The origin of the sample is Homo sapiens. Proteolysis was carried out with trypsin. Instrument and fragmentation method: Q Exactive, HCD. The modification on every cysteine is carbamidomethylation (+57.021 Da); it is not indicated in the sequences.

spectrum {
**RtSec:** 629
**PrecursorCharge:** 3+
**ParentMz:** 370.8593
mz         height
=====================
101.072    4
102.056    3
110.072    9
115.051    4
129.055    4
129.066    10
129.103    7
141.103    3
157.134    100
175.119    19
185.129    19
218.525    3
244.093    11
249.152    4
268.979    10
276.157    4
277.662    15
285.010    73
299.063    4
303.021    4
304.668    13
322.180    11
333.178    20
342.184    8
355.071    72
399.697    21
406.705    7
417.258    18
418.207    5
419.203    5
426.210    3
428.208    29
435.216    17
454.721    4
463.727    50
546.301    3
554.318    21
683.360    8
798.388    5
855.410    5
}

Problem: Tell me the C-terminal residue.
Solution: Arginine, i.e. R.

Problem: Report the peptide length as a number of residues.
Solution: 9 amino acid residues.

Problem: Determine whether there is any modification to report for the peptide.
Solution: Yes, it has a diglycine remnant of ubiquitin on K8.

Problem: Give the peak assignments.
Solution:
ion	m/z
y1	175.12
y2	417.26
y3	554.32
y3²⁺	277.66
y4	683.36
y4²⁺	342.18
y5	798.39
y5²⁺	399.70
y6	855.41
y7²⁺	463.73
b2	185.13
y4-H2O²⁺	333.18
y6-H2O²⁺	419.20
y7-H2O²⁺	454.72
a2	157.13
internal-AG-CO	101.07
internal-AG	129.07
internal-AGD	244.09
imm. E	102.06
imm. H	110.07

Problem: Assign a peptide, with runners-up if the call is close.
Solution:
1. AIAGDEHK[GG]R (0.99)

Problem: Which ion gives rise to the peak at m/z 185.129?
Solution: m/z 185.129: b2, the first 2 residues (AI), charge 1+.

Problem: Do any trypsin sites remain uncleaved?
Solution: Missed cleavages: none.

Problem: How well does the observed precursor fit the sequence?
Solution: Theory gives m/z 370.8599; the error is then -1.5 ppm.

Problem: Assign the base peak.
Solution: The signal at m/z 157.134 corresponds to a2, namely the first 2 residues (AI), charge 1+, minus CO.